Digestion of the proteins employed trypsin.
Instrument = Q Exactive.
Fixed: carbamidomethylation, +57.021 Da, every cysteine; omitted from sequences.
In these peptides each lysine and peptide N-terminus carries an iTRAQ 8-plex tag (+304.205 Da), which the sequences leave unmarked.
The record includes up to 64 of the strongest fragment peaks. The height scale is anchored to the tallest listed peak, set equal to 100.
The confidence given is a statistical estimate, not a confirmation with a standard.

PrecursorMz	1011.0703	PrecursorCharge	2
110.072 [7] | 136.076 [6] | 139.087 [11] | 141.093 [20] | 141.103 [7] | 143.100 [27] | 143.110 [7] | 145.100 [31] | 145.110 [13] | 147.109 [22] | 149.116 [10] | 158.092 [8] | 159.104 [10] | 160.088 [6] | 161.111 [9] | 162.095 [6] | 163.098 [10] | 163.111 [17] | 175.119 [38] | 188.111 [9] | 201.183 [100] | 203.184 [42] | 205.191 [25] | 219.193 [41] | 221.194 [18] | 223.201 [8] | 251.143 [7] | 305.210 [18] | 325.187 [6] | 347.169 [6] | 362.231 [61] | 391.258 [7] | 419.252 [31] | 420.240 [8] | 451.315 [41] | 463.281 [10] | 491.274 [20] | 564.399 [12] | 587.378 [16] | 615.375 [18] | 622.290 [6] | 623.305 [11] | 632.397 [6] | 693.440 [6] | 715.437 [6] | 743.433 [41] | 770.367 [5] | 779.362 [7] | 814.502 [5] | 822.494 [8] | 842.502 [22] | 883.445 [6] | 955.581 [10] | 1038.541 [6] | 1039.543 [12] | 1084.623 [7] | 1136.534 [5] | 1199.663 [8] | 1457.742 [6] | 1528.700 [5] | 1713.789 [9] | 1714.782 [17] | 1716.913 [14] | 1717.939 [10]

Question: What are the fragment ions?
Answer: 305.210 whole tag, 325.187 internal-PVQ, 362.231 b1, 391.258 a2, 419.252 b2, 451.315 y1, 564.399 y2, 587.378 a4, 615.375 b4, 693.440 y3, 715.437 a5, 743.433 b5, 814.502 a6, 822.494 y4, 842.502 b6, 955.581 b7, 1084.623 b8, 1199.663 b9, 1457.742 b11

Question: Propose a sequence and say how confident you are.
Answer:
1) GGPVQVLEDEELK (0.99)

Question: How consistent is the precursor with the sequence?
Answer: A theoretical m/z of 1011.0724 puts the error at -2.1 ppm.

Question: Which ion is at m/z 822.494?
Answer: m/z 822.494 is identified as y4, representing the last 4 residues (EELK), charge 1+.